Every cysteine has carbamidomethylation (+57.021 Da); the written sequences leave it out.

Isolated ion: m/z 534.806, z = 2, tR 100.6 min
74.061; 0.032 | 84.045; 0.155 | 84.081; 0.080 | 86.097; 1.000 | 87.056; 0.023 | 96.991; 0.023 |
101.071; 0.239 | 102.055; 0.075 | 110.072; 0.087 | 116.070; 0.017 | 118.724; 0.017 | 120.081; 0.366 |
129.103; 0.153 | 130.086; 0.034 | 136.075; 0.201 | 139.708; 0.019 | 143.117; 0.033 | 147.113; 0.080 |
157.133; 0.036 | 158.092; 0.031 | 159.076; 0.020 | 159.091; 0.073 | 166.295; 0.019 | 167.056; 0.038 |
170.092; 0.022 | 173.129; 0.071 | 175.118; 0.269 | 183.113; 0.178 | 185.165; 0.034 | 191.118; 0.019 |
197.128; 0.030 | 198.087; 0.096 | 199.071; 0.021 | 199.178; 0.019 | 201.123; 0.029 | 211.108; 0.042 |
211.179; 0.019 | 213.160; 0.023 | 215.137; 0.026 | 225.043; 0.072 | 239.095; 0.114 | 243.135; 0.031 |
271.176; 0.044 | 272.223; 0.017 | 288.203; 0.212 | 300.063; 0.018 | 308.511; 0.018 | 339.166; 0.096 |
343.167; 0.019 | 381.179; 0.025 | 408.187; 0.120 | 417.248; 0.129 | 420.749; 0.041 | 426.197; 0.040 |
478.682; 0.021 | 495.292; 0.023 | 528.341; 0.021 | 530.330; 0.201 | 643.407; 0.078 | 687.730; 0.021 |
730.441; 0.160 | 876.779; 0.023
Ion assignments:
| m/z | ion |
|---|---|
| 175.118 | y1 |
| 288.203 | y2 |
| 417.248 | y3 |
| 530.330 | y4 |
| 643.407 | y5 |
| 730.441 | y6 |
| 211.108 | b2 |
| 339.166 | b3 |
| 426.197 | b4 |
| 158.092 | y1-17 |
| 271.176 | y2-17 |
| 420.749 | y7-18(2+) |
| 408.187 | b4-18 |
| 84.045 | a1 |
| 183.113 | a2 |
| 173.129 | internal-SL-28 |
| 201.123 | internal-SL |
| 215.137 | internal-LE-28 |
| 243.135 | internal-LE |
| 86.097 | immonium L/I |
| 101.071 | immonium Q |
| 102.055 | immonium E |
Rank 1: (pyro)-QVQSLLELR (0.99)
Elemental formula: C47H81N13O15
Intensity explained: 62%
Bonds covered: 7 of 8
Species: Homo sapiens
Precursor neutral mass: 1067.597 Da

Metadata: The sample under study is from Homo sapiens. The sample: strain: RT-112; material: cultured cells; genotype: HDAC5 overexpression (lentiviral); health: urothelial carcinoma; medium: DMEM GlutaMAX with 10% fetal calf serum. Protein digestion was performed with trypsin. The instrument in this experiment was Q Exactive; ions were fragmented by HCD.